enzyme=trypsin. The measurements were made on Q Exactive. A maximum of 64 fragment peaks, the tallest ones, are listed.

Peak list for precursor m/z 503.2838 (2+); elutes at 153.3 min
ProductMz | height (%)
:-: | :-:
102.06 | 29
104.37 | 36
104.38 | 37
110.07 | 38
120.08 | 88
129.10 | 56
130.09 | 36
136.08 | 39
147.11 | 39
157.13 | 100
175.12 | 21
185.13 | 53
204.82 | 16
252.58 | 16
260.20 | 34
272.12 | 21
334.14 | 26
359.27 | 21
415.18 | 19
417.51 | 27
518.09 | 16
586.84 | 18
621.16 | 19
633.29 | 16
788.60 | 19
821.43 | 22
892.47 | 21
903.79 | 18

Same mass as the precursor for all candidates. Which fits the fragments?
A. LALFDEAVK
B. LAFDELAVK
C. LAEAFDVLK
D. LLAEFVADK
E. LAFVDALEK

It's C: LAEAFDVLK.

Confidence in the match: almost certain
Peak identities:
147.11	y1
260.20	y2
359.27	y3
821.43	y7
892.47	y8
185.13	b2
129.10	y1-H2O
130.09	y1-NH3
157.13	a2
272.12	int. AEA
334.14	int. AFD
102.06	immonium E
120.08	immonium F